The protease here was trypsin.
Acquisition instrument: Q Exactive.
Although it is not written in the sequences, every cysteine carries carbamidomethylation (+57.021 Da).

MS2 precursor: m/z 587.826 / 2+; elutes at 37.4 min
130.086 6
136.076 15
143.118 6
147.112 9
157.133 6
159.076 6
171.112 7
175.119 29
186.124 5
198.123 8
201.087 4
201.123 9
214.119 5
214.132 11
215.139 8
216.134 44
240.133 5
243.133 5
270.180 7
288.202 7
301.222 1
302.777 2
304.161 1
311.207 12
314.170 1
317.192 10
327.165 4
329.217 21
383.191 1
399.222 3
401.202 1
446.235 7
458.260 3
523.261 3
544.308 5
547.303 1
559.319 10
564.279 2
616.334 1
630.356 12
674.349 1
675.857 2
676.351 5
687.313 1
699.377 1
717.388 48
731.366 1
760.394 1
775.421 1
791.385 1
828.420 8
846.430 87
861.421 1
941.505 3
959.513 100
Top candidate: SKIESALEAAR
Match confidence: 0.99
Monoisotopic mass: 1173.6354 Da | Bonds covered: 9 of 10 | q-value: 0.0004 | Stretches of unproven order: none
Peaks accounted for: 175.119 y1, 317.192 y3, 446.235 y4, 559.319 y5, 630.356 y6, 717.388 y7, 846.430 y8, 959.513 y9, 544.308 y10 2+, 216.134 b2, 329.217 b3, 458.260 b4, 616.334 b6, 699.377 y7-H2O, 828.420 y8-H2O, 941.505 y9-H2O, 198.123 b2-H2O, 311.207 b3-H2O, 301.222 a3, 159.076 int SA, 201.087 int EA, 215.139 int IE-CO, 243.133 int IE, 314.170 int ALE, 401.202 int IESA